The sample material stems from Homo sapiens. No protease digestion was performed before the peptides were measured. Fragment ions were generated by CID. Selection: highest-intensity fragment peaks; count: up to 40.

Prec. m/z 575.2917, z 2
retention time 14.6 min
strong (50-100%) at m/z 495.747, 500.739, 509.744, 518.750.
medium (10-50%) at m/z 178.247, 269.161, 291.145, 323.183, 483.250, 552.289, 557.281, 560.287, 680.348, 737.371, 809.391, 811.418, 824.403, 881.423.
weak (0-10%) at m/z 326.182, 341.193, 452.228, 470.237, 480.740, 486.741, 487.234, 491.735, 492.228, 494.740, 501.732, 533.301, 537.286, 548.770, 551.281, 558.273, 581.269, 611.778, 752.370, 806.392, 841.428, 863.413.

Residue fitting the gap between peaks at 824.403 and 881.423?
Spacing 57.020 -> glycine (G), residue mass 57.021.

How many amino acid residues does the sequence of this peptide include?
12 residues long.

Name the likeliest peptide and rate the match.
SPRGPGQGSGHL (0.99)

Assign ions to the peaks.
269.161 y2, 323.183 b3-18, 326.182 y3, 341.193 b3, 452.228 y5-18, 470.237 y5, 483.250 y10(2+), 500.739 b11-18(2+), 509.744 b11(2+), 552.289 b6, 581.269 y6-17, 680.348 b7, 737.371 b8, 752.370 y8, 806.392 b9-18, 809.391 y9, 824.403 b9, 863.413 b10-18, 881.423 b10

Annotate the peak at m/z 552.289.
The peak at m/z 552.289 belongs to b6, i.e. the first 6 residues (SPRGPG), charge 1+.

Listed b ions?
b3, b6, b7, b8, b9, b10 and b11.